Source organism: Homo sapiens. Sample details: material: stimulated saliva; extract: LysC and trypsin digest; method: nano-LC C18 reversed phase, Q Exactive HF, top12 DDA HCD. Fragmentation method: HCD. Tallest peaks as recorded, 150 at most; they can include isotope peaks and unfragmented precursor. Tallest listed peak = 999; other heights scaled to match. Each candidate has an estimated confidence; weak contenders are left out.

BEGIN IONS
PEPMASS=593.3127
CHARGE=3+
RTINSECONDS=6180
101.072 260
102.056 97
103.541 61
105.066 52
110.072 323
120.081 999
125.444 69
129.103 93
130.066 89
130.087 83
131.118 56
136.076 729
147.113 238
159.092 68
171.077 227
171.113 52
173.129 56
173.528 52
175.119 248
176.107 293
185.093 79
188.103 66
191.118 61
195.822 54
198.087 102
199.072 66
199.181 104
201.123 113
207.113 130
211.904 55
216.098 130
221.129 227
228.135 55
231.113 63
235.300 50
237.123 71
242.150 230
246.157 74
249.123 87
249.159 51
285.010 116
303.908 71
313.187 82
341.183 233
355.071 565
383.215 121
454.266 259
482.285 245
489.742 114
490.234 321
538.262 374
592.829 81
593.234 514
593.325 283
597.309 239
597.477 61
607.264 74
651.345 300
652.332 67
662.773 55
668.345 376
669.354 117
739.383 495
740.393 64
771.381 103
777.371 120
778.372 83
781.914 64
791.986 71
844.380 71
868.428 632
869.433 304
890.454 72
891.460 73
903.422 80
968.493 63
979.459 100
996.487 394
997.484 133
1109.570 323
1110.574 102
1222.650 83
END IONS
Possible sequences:
* QSPSGVILQEAADVHAR - 0.99
Chemical formula: C75H124N24O26; Cleavages seen: 12 of 16; Protein match: Desmoplakin (DSP, P15924); Species: Homo sapiens; Precursor neutral mass: 1776.916 Da; Order not shown by the fragments: Q1-S2, P3-V6
Assignments: {"101.072": "a1", "102.056": "immonium E", "110.072": "immonium H", "175.119": "y1", "185.093": "int SP", "188.103": "a2", "198.087": "b2-H2O", "199.072": "b2-NH3", "216.098": "b2", "242.150": "int LQ", "246.157": "y2", "341.183": "int PSGV", "383.215": "y3", "454.266": "int PSGVI", "482.285": "y4", "489.742": "y9-H2O 2+", "490.234": "y9-NH3 2+", "538.262": "b6-H2O", "597.309": "y5", "651.345": "b7-H2O", "652.332": "b7-NH3", "668.345": "y6", "669.354": "y6 isotope", "739.383": "y7", "781.914": "y15 2+", "868.428": "y8", "869.433": "y8 isotope", "979.459": "y9-NH3", "996.487": "y9", "997.484": "y9 isotope", "1109.570": "y10", "1110.574": "y10 isotope", "1222.650": "y11"}